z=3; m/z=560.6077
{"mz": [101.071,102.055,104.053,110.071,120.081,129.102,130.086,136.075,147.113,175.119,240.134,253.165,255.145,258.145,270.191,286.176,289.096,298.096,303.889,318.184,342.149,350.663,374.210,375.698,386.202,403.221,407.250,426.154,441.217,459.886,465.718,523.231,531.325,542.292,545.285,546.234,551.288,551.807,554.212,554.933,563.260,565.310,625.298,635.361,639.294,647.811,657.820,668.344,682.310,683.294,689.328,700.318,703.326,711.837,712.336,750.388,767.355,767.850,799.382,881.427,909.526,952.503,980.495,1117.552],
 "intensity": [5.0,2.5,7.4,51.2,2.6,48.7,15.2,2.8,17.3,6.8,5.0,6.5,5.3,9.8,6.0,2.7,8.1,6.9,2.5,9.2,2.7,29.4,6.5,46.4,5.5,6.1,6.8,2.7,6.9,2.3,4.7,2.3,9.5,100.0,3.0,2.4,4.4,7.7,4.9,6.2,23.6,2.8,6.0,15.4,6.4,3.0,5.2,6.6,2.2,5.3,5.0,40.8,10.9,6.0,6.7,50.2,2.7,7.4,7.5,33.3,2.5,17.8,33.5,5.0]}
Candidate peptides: {"IRHLDDMVHC(cam)QQK": "99%"}
Modifications: carbamidomethylation on C10
Elemental formula: C69H114N24O21S2
Theoretical neutral mass: 1678.8032 Da
From protein: Myocardial zonula adherens protein (MYZAP, P0CAP1)
Position in protein: 353-365
Protein's organism: Homo sapiens
Order not shown by the fragments: I1-R2, L4-D5
Ions assigned:
mz,ion
101.071,imm Q
104.053,imm M
110.071,imm H
129.102,y1-H2O
130.086,y1-NH3
147.113,y1
253.165,b2-NH3
258.145,y2-NH3
270.191,b2
289.096,int. C(cam)Q
298.096,int. HC(cam)
318.184,b5++
342.149,y5-NH3++
350.663,y5++
375.698,b6++
386.202,y3-NH3
407.250,b3
426.154,int. HC(cam)Q
441.217,b7++
465.718,y7++
523.231,y8++
546.234,y4-NH3
554.212,int. HC(cam)QQ
554.933,p-NH3+++
563.260,y4
635.361,b5
639.294,b10++
683.294,y5-NH3
700.318,y5
703.326,b11++
750.388,b6
767.355,b12++
799.382,y6
881.427,b7
952.503,a8
980.495,b8
1117.552,b9

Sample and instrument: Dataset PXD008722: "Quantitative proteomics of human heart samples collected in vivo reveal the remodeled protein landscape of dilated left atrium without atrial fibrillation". The sample is from Homo sapiens. Conditions of this sample: material: right atrium biopsy; clinical group: mitral valve regurgitation; fraction: 1. The protein sample was treated with trypsin for digestion. MS instrument: Q Exactive | fragmentation: HCD.